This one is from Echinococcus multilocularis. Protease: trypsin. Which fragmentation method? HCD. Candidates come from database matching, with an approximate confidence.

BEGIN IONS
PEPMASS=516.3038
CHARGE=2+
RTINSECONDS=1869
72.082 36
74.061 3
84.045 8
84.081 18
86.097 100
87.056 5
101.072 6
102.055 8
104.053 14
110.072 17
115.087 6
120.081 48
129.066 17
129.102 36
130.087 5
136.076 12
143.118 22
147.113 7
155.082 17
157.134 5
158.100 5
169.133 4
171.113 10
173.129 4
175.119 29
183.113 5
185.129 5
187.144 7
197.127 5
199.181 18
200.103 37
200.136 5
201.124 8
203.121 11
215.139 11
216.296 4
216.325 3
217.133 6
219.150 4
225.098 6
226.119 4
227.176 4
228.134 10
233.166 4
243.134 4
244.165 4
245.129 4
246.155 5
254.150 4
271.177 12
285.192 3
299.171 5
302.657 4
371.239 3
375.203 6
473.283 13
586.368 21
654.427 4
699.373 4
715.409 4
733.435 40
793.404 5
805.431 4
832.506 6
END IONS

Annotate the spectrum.
175.12 = y1 +R | 246.16 = y2 +A | 473.28 = y4 +NI | 586.37 = y5 +I | 733.44 = y6 +F | 832.51 = y7 +V | 129.07 = b2 +AG | 200.10 = b3 +A | 299.17 = b4 +V | 101.07 = a2 | 271.18 = a4 | 143.12 = internal AV-CO | 157.13 = internal IA-CO | 171.11 = internal AV | 185.13 = internal IA | 228.13 = internal IN | 375.20 = internal FIN | 72.08 = immonium V | 86.10 = immonium L/I | 87.06 = immonium N | 120.08 = immonium F

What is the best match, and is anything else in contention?
  AGAVFINIAR: 0.99

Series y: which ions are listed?
y1, y2, y4, y5, y6 and y7.

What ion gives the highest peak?
That's immonium L/I at m/z 86.097, in other words the immonium ion of leucine or isoleucine.

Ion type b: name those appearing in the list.
b2, b3 and b4.